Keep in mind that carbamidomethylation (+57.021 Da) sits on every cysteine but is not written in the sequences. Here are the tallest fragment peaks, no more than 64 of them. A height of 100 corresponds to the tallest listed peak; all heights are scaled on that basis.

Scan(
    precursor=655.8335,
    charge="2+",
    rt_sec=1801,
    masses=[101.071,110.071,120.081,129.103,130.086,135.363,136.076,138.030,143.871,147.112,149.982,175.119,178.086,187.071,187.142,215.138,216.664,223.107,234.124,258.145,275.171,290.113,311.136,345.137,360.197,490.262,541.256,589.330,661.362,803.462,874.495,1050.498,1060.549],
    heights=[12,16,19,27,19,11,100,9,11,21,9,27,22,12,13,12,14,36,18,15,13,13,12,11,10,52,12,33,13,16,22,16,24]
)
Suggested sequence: YSGEATLVSQQK
Estimated probability: 99%
Molecular formula: C56H91N15O21 | Calculated monoisotopic mass: 1309.6514 Da | Precursor error: +0.8 ppm | Bonds covered: 7 of 11 | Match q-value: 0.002 | From protein: Outer dynein arm-docking complex subunit 3 (ODAD3, A5D8V7) | Position in protein: 418-429 | Protein's organism: Homo sapiens | Order not fixed by the main ion series: Y1-S2, G3-E4, T6-L7, S9-Q10
Peak identities: [(101.071, "Imm-Q"), (129.103, "y(1)-H2O+"), (130.086, "y(1)-NH3+"), (136.076, "Imm-Y"), (147.112, "y(1)+"), (187.071, "GE internal"), (187.142, "TL-CO internal"), (215.138, "TL internal"), (223.107, "a(2)+"), (258.145, "y(2)-NH3+"), (275.171, "y(2)+"), (290.113, "b(3)-H2O+"), (345.137, "SGEA internal"), (490.262, "y(4)+"), (589.330, "y(5)+"), (803.462, "y(7)+"), (874.495, "y(8)+"), (1060.549, "y(10)+")]

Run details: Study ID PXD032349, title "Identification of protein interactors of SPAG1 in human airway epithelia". The sample analysed here came from Homo sapiens. Proteolysis: trypsin. Fragmentation was carried out by HCD, with Q Exactive HF as the instrument.